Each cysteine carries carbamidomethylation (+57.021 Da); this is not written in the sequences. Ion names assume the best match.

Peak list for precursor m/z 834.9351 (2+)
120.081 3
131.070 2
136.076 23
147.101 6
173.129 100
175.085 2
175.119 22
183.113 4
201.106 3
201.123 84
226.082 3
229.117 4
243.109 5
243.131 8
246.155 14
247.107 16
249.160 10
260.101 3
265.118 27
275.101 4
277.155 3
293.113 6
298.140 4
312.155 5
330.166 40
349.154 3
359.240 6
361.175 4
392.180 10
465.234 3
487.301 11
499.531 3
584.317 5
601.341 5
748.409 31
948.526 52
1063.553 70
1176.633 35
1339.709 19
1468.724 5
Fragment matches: imm(F) 120.08, imm(Y) 136.08, a2 173.13, y1 175.12, b2-H2O 183.11, b2 201.12, internal LD 229.12, internal NQ 243.11, internal LE 243.13, y2 246.16, internal YL-CO 249.16, internal EY-CO 265.12, internal EY-H2O 275.10, internal YL 277.16, internal EY 293.11, b3-H2O 312.16, b3 330.17, internal SFN 349.15, y3 359.24, internal YLD 392.18, y4 487.30, y5-NH3 584.32, y5 601.34, y6 748.41, y8 948.53, y9 1063.55, y10 1176.63, y11 1339.71
Putative peptide: SLEYLDLSFNQIAR (confident)
Mods: none
Elemental formula: C75H117N19O24
Calculated mass: 1667.8519 Da
Precursor mass error: +2.3 ppm
Cleavages seen: 11 of 13
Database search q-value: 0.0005
Source protein: Lumican (LUM, P51884)
Residues: 185-198
Observed mass: 1667.856 Da

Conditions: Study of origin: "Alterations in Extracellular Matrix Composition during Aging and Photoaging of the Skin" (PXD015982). Origin (species): Homo sapiens. Protease used: trypsin. Spectra from LTQ Orbitrap Velos.